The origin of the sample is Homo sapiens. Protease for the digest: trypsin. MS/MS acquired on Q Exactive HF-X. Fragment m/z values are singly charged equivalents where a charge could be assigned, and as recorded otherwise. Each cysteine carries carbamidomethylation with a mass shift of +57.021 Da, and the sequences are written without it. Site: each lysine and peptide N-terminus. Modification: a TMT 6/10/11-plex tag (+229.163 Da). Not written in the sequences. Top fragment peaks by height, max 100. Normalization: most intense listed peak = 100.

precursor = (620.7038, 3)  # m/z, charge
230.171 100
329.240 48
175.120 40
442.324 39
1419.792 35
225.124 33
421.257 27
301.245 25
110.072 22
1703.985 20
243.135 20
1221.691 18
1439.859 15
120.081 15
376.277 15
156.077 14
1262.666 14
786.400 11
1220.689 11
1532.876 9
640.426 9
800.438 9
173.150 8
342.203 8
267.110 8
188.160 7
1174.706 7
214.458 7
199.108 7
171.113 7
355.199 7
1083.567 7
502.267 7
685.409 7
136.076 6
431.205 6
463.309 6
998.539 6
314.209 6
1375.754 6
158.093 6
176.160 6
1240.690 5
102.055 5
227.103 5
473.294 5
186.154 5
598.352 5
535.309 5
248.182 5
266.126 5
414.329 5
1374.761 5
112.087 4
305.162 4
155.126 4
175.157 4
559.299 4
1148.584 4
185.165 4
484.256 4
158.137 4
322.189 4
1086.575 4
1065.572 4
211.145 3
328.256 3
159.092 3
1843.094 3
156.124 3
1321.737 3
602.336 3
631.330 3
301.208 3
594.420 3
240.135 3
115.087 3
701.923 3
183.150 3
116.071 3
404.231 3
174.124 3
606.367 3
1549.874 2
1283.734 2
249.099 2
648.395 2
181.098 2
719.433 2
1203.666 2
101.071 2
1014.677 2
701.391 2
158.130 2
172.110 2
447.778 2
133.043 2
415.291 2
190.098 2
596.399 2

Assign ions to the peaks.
{"y1 +R": 175.120, "y2 +F": 322.189, "y3 +V": 421.257, "y8": 1220.689, "y9 +T": 1321.737, "b1 +V": 329.240, "b2 +L": 442.324, "b4 +PT": 640.426, "b9": 1439.859, "y1-NH3": 158.093, "y2-NH3": 305.162, "y3-NH3": 404.231, "y8-NH3": 1203.666, "y8-NH3(2+)": 602.336, "y10-NH3(2+)": 701.391, "a1": 301.245, "a2": 414.329, "int(PTEK)": 685.409, "int(KDVF)": 719.433, "int(PTEKD)": 800.438, "imm(E)": 102.055, "imm(R-NH3)": 112.087, "imm(F)": 120.081, "intact tag": 230.171}

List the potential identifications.
VLPTPTEKDVFR
Assignment confidence: almost certain